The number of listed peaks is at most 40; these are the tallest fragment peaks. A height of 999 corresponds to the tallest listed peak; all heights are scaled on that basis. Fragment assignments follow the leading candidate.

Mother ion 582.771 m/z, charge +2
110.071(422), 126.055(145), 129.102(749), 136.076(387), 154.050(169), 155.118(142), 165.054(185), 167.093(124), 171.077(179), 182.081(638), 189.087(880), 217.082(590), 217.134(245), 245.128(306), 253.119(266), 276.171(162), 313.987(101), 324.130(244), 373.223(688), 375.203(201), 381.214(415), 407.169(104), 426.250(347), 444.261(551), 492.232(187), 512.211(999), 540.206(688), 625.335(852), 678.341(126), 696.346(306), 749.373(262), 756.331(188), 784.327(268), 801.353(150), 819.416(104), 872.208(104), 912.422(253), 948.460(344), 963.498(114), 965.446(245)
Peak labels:
y1	182.081
y2	253.119
y3	381.214
y5	625.335
y7	819.416
y8	948.460
b2	217.082
b5	540.206
b7	784.327
b8	912.422
b9 2+	492.232
b9-H2O	965.446
a2	189.087
a5	512.211
a7	756.331
internal-PF-CO	217.134
internal-PF	245.128
internal-FK	276.171
internal-EGH	324.130
internal-PFK	373.223
internal-PFKA	444.261
immonium H	110.071
immonium Y	136.076
Candidates, best first:
1. SEEGHPFKAY 45%
2. TDEGHPFKAY 45%
More than one sequence is compatible with the scan.
Measured neutral mass: 1163.527 Da

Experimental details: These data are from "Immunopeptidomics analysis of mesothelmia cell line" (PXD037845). The origin of the sample is Homo sapiens. The analysis was done without digesting the sample with a protease. For these measurements the instrument was Orbitrap Fusion.